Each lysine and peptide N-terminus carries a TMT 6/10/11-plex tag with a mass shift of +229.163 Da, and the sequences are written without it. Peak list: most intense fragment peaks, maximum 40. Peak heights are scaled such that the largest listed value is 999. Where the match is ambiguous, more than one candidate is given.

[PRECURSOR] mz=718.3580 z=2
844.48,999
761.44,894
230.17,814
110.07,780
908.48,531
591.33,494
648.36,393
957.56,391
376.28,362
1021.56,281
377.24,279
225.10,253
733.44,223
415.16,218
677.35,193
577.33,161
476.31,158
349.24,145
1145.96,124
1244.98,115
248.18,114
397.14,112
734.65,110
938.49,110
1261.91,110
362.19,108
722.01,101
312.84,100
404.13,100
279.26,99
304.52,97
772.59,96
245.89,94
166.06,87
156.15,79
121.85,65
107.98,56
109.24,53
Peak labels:
844.48  b6-CH4SO
761.44  b5
230.17  whole tag
110.07  immonium H
908.48  b6
591.33  b3
648.36  b4
957.56  b7-CH4SO
1021.56  b7
377.24  b1
225.10  internal HS
733.44  a5
415.16  y4
476.31  b2
349.24  a1
397.14  y4-H2O
Assignment: FVDGLM(+15.99)IHSGD (0.99)
Modifications: oxidation on M6
Elemental formula: C60[13C]4H99N14[15N]O20S
Precursor error: -0.1 ppm
Intensity explained: 73%
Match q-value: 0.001
Protein: Small ribosomal subunit protein uS3 (RPS3, E2RH47)
Position in protein: 152-162
Neutral mass: 1434.701 Da
Peptide ends: one end was not made by the enzyme
Stretches of unproven order: H8-D11

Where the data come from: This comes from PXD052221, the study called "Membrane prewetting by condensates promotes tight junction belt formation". The sample was prepared from Canis lupus familiaris. Experimental condition: strain: MDCK-II. Enzymatic digestion was performed using trypsin. For these measurements the instrument was Orbitrap Fusion Lumos.